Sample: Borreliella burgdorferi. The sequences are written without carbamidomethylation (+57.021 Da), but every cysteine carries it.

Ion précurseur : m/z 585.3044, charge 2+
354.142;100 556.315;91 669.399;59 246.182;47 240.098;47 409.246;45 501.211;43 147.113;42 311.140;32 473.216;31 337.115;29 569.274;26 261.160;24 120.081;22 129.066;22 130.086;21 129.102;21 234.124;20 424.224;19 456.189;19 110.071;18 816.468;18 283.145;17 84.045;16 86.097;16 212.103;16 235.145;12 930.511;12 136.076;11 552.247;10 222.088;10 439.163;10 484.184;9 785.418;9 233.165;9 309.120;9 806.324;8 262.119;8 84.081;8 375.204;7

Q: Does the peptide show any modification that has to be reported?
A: Yes, it has cyclisation to pyroglutamate on the N-terminus.

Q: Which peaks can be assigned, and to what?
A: y_1 (147.113), y_2 (246.182), y_3 (409.246), y_4 (556.315), y_5 (669.399), y_6 (816.468), y_7 (930.511), b_2 (240.098), b_3 (354.142), b_4 (501.211), y_1-H2O (129.102), y_1-NH3 (130.086), b_2-H2O (222.088), b_3-NH3 (337.115), b_4-NH3 (484.184), a_1 (84.045), a_2 (212.103), a_4 (473.216), FI-CO internal (233.165), NF-CO internal (234.124), FI internal (261.160), NF internal (262.119), FY-CO internal (283.145), FY internal (311.140), NFI internal (375.204), IFY internal (424.224), immonium K-NH3 (84.081), immonium L/I (86.097), immonium F (120.081), immonium Y (136.076)

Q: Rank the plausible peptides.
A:
1. (pyro)-EQNFIFYVK (99%)

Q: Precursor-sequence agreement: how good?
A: Error +2.2 ppm vs. calculated m/z 585.3031.

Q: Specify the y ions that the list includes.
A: y1, y2, y3, y4, y5, y6 and y7.

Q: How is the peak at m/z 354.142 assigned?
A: The m/z 354.142 peak is b_3, meaning the first 3 residues (EQN), charge 1+.

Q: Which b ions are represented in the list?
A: b2, b3 and b4.